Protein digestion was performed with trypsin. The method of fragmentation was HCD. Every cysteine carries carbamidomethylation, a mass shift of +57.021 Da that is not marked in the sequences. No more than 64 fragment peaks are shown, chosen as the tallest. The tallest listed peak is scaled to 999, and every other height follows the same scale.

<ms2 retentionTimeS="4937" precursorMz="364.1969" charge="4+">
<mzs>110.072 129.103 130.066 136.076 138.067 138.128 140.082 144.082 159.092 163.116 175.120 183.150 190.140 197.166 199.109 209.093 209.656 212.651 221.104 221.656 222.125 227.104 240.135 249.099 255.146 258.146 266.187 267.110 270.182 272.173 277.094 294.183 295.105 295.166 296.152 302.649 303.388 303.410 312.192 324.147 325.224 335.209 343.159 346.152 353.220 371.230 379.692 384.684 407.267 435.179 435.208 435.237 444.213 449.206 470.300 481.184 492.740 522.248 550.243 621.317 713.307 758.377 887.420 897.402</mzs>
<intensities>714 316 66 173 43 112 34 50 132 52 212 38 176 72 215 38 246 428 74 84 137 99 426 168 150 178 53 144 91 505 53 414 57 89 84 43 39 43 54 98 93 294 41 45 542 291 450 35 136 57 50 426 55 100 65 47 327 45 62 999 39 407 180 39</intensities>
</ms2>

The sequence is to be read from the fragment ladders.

At charge 4+, a precursor m/z of 364.1969 gives a neutral mass of 1452.758 Da.

Series: y; read from: C-terminus; start: water plus a proton (19.018):
y1 175.120: +156.102 = R
y2 272.173: +97.053 = P
y3 435.237: +163.064 = Y
y4 621.317: +186.080 = W
y5 758.377: +137.060 = H
y6 887.420: +129.043 = E
Last y ion to MH+: 566.35 = a gap (residues unknown)

Starting from a proton (1.007), the b series reads from the N-terminus:
b2 258.146: +257.139 = a gap, perhaps E + K, or R + T
b3 371.230: +113.084 = L/I
b4 470.300: +99.070 = V

From b 470.300, y 887.420 and the neutral mass: 97.05 = P

Putting the steps together: [gap 257.139]LVPEHWYPR. This is not a full sequence. Leu and Ile weigh the same, so both are written L.

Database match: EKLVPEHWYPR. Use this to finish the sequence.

EK accounts for the 257.139 gap (calc. 257.138).
Calculated mass 1452.751 Da; observed 1452.758 Da.

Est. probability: 99%
Annotated peaks: 175.120 (y1) | 272.173 (y2) | 435.237 (y3) | 621.317 (y4) | 758.377 (y5) | 379.692 (y5++) | 887.420 (y6) | 444.213 (y6++) | 492.740 (y7++) | 258.146 (b2) | 371.230 (b3) | 470.300 (b4) | 255.146 (y2-NH3) | 302.649 (y4-NH3++) | 435.208 (y6-H2O++) | 240.135 (b2-H2O) | 353.220 (b3-H2O) | 199.109 (internal-PE-CO) | 209.093 (internal-PE-H2O) | 227.104 (internal-PE) | 249.099 (internal-EH-H2O) | 267.110 (internal-EH) | 296.152 (internal-HW-CO) | 324.147 (internal-HW) | 550.243 (internal-PEHW) | 713.307 (internal-PEHWY) | 110.072 (immonium H) | 136.076 (immonium Y) | 159.092 (immonium W)